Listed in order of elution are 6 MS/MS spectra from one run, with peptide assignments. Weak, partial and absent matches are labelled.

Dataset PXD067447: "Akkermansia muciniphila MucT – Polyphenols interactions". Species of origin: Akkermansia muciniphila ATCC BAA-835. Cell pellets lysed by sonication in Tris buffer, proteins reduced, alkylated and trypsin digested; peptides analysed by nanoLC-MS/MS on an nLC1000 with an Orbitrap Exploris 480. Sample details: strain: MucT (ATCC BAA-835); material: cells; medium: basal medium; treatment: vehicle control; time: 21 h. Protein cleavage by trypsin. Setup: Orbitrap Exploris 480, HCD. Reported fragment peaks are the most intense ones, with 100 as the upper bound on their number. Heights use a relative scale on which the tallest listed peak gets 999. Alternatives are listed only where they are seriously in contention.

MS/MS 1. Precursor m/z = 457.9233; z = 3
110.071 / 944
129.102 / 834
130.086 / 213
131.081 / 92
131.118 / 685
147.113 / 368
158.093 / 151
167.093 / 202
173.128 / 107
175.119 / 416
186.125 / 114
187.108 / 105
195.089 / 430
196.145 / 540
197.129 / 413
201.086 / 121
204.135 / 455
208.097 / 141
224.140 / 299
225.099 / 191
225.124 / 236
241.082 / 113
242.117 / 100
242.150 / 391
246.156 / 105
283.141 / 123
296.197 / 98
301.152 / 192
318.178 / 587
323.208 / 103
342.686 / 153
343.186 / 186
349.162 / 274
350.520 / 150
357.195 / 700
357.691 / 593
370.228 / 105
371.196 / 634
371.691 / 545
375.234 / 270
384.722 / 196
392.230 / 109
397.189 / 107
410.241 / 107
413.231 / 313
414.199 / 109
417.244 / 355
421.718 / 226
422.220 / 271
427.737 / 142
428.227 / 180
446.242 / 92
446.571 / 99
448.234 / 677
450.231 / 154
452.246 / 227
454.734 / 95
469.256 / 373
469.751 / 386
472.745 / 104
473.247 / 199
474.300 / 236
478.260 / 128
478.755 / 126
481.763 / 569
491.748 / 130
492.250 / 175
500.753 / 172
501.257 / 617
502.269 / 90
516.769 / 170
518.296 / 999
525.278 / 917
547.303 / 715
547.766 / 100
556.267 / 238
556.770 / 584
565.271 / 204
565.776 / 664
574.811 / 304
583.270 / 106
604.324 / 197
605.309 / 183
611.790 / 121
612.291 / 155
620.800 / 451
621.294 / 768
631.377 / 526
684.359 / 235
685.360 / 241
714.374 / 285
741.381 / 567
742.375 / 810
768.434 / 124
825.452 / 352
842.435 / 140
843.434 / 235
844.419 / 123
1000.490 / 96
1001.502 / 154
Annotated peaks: 147.113 y1, 204.135 y2, 318.178 y3, 417.244 y4, 518.296 y5, 631.377 y6, 768.434 y7, 384.722 y7(2+), 825.452 y8, 413.231 y8(2+), 481.763 y9(2+), 242.150 b2, 410.241 b4, 547.303 b5, 604.324 b6, 741.381 b7, 371.196 b7(2+), 427.737 b8(2+), 478.260 b9(2+), 129.102 y1-18, 130.086 y1-17, 186.125 y2-18, 187.108 y2-17, 301.152 y3-17, 473.247 y9-17(2+), 224.140 b2-18, 225.124 b2-17, 323.208 b3-18, 392.230 b4-18, 469.256 b9-18(2+), 469.751 b9-17(2+), 452.246 p-17(3+), 110.071 Imm-H
Interpretation: QLVS[Dehydrated]HGHITVNGK, 0.75; something unlisted, 0.25

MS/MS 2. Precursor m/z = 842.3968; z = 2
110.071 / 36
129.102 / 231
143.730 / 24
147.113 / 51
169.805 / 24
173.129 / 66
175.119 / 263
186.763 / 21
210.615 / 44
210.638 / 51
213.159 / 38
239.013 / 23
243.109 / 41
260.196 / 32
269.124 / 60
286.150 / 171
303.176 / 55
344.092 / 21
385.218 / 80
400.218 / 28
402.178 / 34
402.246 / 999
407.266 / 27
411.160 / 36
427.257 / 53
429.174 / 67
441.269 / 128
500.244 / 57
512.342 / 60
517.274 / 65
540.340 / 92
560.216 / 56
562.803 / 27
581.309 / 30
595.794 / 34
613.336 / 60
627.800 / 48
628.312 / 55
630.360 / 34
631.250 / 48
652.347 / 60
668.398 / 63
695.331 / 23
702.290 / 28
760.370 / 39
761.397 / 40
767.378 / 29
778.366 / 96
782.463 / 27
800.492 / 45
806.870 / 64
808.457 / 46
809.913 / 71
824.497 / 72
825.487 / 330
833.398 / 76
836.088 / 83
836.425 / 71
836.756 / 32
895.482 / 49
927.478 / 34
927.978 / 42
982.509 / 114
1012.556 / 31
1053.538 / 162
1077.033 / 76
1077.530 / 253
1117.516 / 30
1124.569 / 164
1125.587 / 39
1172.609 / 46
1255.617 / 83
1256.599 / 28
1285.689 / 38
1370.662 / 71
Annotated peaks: 147.113 y1, 982.509 y8, 1053.538 y9, 1124.569 y10, 562.803 y10(2+), 778.366 y13(2+), 560.216 b4, 631.250 b5, 702.290 b6, 129.102 y1-18, 833.398 p-18(2+)
Interpretation: QC[Propionamide]QEAARAFGEFQK, 0.30; something unlisted, 0.70

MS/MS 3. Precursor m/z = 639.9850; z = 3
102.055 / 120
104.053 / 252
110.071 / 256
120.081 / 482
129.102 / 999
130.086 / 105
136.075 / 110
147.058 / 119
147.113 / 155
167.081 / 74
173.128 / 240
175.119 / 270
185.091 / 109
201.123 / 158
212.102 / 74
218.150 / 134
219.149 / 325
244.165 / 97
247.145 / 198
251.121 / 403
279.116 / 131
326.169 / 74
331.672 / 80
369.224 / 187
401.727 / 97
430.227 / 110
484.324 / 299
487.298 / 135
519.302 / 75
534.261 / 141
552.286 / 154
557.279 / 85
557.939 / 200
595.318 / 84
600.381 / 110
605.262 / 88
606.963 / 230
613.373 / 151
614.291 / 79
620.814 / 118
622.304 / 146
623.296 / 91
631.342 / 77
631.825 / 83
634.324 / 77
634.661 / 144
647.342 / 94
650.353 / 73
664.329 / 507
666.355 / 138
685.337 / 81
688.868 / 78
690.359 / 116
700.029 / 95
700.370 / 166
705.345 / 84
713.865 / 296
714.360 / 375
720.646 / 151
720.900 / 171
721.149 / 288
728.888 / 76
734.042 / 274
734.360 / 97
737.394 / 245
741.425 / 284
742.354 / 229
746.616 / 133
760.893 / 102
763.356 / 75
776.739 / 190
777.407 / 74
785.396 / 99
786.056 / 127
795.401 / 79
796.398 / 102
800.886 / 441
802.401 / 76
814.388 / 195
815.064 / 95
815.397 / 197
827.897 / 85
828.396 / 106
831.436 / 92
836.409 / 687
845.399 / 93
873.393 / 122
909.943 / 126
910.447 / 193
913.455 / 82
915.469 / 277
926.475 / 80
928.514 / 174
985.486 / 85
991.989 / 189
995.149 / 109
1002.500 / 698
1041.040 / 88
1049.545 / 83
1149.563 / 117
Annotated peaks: 175.119 y1, 331.672 y5(2+), 552.286 y10(2+), 620.814 y11(2+), 664.329 y12(2+), 713.865 y13(2+), 800.886 y14(2+), 534.261 y14(3+), 836.409 y15(2+), 557.939 y15(3+), 909.943 y16(2+), 606.963 y16(3+), 247.145 b2, 815.397 b7, 705.345 y13-17(2+), 827.897 y15-17(2+), 219.149 a2, 102.055 Imm-E, 104.053 Imm-M, 110.071 Imm-H, 120.081 Imm-F, 714.360 y13(2+) iso1, 828.396 y15-17(2+) iso1, 910.447 y16(2+) iso1
Interpretation: VFAC[Propionamide]VSHGVLGDMARER, 0.90
Cleavages seen: 9 of 16
Protein match: Ribose-phosphate pyrophosphokinase (prs, B2UL20)
Taxon: Akkermansia muciniphila

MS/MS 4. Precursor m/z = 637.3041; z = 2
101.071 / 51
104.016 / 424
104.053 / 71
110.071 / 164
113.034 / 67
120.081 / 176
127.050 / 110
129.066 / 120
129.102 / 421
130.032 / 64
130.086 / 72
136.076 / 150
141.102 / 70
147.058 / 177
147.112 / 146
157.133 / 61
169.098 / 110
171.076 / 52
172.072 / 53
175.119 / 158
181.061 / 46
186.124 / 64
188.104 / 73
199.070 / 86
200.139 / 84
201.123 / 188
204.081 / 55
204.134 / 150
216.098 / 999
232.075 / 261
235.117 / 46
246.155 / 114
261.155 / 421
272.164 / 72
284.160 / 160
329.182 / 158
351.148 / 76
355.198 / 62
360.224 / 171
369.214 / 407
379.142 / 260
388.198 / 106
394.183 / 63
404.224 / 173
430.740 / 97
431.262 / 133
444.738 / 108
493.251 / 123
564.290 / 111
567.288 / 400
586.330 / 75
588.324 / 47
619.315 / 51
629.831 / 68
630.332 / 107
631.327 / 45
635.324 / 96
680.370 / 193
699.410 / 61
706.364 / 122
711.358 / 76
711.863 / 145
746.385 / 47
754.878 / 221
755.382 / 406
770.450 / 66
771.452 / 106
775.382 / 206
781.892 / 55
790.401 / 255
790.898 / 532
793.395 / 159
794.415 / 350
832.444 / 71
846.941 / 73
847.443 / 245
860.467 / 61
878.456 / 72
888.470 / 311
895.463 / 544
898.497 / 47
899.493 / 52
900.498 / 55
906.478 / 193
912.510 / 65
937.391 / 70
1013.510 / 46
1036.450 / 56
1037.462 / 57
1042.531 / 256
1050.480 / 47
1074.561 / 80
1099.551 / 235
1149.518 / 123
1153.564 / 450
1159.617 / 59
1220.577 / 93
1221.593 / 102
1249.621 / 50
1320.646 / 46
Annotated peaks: 175.119 y1, 404.224 y3, 567.288 y4, 680.370 y5, 794.415 y6, 895.463 y7, 1042.531 y8, 1099.551 y9, 232.075 b2, 379.142 b3, 147.058 a1, 204.081 a2, 351.148 a3, 329.182 TNL internal, 101.071 Imm-Q, 120.081 Imm-F, 136.076 Imm-Y
Interpretation: C[Propionamide]GFTNLYTQR, 0.90
Cleavages seen: 8 of 9
Protein match: Fmu (Sun) domain protein (Amuc_0098, B2ULP9)
Taxon: Akkermansia muciniphila

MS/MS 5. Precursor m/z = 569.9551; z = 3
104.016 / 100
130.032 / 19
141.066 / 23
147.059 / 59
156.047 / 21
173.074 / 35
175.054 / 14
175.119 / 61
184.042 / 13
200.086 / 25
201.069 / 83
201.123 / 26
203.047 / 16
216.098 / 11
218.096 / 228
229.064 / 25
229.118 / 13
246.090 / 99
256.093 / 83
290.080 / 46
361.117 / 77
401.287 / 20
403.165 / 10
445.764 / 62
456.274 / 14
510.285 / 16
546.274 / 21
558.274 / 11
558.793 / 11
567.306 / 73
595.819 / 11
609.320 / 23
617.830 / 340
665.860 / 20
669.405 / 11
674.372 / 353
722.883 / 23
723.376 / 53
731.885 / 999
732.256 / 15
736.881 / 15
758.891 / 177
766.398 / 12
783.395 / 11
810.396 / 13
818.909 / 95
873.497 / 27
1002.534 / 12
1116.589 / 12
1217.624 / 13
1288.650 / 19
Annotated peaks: 175.119 y1, 401.287 y3, 445.764 y7(2+), 510.285 y8(2+), 567.306 y9(2+), 617.830 y10(2+), 674.372 y11(2+), 731.885 y12(2+), 818.909 y13(2+), 546.274 y13(3+), 246.090 b2, 361.117 b3, 669.405 y5-17, 873.497 y7-17, 1002.534 y8-17, 1116.589 y9-17, 558.793 y9-17(2+), 1217.624 y10-17, 609.320 y10-17(2+), 665.860 y11-17(2+), 722.883 y12-18(2+), 723.376 y12-17(2+), 810.396 y13-17(2+), 218.096 a2, 201.123 DI-28 internal, 216.098 TN internal, 229.118 DI internal, 290.080 C[Propionamide]D internal, 403.165 C[Propionamide]DI internal
Interpretation: AC[Propionamide]DITNEGFRELLR, 0.75; something unlisted, 0.25

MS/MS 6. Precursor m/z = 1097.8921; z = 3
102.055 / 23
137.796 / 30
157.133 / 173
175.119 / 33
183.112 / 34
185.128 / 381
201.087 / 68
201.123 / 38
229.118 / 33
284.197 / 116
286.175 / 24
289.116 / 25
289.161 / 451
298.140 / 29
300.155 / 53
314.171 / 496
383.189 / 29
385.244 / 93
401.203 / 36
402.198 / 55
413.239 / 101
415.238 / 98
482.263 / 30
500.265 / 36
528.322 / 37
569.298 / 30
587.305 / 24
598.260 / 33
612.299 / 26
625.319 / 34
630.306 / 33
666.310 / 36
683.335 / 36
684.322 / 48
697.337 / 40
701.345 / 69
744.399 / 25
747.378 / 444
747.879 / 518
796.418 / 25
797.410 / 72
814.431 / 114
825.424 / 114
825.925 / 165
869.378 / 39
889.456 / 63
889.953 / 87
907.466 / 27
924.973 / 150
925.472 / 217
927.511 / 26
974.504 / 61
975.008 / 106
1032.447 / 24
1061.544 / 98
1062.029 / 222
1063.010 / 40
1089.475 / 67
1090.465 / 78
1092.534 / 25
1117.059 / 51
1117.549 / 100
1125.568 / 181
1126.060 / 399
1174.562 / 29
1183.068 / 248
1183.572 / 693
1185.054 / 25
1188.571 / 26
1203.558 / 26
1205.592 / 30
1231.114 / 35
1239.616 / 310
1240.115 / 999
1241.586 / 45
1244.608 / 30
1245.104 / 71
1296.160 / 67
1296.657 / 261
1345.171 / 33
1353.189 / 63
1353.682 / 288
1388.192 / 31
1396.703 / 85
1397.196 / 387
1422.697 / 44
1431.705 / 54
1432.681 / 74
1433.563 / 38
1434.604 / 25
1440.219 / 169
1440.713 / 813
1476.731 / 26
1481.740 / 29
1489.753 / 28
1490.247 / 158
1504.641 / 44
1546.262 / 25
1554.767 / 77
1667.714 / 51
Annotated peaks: 175.119 y1, 289.161 y2, 744.399 y7, 907.466 y8, 625.319 y11(2+), 1396.703 y12, 747.378 y13(2+), 825.424 y15(2+), 889.456 y16(2+), 924.973 y17(2+), 974.504 y18(2+), 1061.544 y19(2+), 1125.568 y20(2+), 1183.068 y21(2+), 1239.616 y22(2+), 1296.160 y23(2+), 1353.189 y24(2+), 1440.219 y26(2+), 1489.753 y27(2+), 185.128 b2, 314.171 b3, 413.239 b4, 500.265 b5, 587.305 b6, 701.345 b7, 814.431 b8, 927.511 b9, 1388.192 b26(2+), 1476.731 y13-17, 1117.059 y20-17(2+), 1174.562 y21-17(2+), 1231.114 y22-17(2+), 1431.705 y26-17(2+), 482.263 b5-18, 569.298 b6-18, 683.335 b7-18, 684.322 b7-17, 796.418 b8-18, 797.410 b8-17, 157.133 a2, 286.175 a3, 385.244 a4, 284.197 GLL internal, 289.116 SSN internal, 300.155 AEV internal, 402.198 SSNI internal, 102.055 Imm-E, 747.879 y13(2+) iso1, 825.925 y15(2+) iso1, 889.953 y16(2+) iso1, 925.472 y17(2+) iso1, 975.008 y18(2+) iso1
Interpretation: LAEVSSNIIDQC[Propionamide]VAQGVPFGREYGGLLDNR, 0.90
Cleavages seen: 22 of 29
Protein match: succinate dehydrogenase (Amuc_0985, B2UQS9)
Taxon: Akkermansia muciniphila